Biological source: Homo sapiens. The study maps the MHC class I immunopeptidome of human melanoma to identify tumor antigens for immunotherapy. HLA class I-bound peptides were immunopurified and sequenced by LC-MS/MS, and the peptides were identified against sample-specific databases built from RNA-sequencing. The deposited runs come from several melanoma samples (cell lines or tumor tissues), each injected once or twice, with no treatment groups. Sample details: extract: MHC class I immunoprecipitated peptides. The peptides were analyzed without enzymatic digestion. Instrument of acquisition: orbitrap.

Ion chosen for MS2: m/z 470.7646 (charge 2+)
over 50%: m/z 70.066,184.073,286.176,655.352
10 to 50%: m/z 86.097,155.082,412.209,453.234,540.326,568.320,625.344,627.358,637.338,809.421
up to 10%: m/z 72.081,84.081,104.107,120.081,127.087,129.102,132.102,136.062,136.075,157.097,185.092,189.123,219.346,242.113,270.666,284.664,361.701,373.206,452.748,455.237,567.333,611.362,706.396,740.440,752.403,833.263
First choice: SPRNISPGL
Chance of being right: 99%
Modifications: none; Precursor error: +0.9 ppm; Share of listed intensity explained: 71%; Bonds covered: 6 of 8; Measured neutral mass: 939.515 Da
Ions assigned:
ion	m/z
Imm-P	70.066
Imm-L/I	86.097
internal-PG-CO	127.087
y1	132.102
internal-PG	155.082
a2	157.097
b2	185.092
y2	189.123
internal-SPG	242.113
b5++	284.664
y3	286.176
y4	373.206
b4	455.237
a5	540.326
b5	568.320
a6	627.358
b6-H2O	637.338
b6	655.352
b7	752.403
b8	809.421